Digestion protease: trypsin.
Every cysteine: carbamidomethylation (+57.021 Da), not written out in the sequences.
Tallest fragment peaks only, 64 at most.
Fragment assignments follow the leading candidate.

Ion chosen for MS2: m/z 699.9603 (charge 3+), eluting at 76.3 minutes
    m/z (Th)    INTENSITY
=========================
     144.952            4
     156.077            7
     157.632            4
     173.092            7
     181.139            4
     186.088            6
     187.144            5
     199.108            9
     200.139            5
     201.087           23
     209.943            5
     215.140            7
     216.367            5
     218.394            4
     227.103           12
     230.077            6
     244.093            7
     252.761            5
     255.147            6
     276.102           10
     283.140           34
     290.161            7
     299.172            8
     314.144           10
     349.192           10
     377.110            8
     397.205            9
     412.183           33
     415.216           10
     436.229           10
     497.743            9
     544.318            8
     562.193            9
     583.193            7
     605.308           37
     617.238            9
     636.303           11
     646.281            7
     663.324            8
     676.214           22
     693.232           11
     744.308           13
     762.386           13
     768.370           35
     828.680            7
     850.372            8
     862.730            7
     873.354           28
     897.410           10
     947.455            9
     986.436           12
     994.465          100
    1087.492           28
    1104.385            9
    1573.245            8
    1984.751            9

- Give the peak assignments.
  y3 349.19
y6 605.31
y7 768.37
y8 897.41
y9 994.47
y9²⁺ 497.74
b2 230.08
b3 377.11
b5 562.19
b6 693.23
y2-H2O 200.14
y12-NH3²⁺ 646.28
b6-NH3 676.21
internal PAN 283.14
internal PANE 412.18

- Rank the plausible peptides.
  DNM[Oxidation]QGMPANEPEYGQAMAK
Assignment confidence: very high